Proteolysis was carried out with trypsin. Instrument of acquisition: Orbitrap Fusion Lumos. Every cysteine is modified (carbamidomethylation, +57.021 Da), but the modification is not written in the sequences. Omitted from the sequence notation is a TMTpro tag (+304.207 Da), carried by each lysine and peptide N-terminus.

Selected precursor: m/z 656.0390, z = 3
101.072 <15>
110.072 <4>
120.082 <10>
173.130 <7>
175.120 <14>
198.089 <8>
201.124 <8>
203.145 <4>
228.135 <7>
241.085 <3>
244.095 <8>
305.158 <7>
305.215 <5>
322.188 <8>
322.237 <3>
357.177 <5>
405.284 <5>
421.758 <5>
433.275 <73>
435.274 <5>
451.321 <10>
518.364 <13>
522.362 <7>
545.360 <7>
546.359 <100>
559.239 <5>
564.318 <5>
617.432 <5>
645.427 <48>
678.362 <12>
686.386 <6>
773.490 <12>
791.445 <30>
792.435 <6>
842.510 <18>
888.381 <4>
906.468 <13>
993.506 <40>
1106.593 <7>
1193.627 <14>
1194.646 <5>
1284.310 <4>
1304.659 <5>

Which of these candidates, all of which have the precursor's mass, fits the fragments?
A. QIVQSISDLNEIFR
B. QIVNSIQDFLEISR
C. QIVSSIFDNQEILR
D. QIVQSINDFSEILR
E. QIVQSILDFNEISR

QIVQSISDLNEIFR, listed as A. Matching b and y ions: 14 for A, 4 for B, 5 for C, 8 for D and 8 for E.

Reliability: confident, 99%
Marked peaks: 175.12 y1, 322.19 y2, 435.27 y3, 564.32 y4, 678.36 y5, 791.45 y6, 906.47 y7, 993.51 y8, 1106.59 y9, 1193.63 y10, 433.28 b1, 546.36 b2, 645.43 b3, 773.49 b4, 305.16 y2-NH3, 1304.66 y11-NH3, 842.51 b5-H2O, 405.28 a1, 518.36 a2, 617.43 a3, 173.13 SI-CO internal, 201.12 SI internal, 228.14 VQ internal, 244.10 NE internal, 357.18 LNE internal, 101.07 Q immonium, 120.08 F immonium, 305.22 whole tag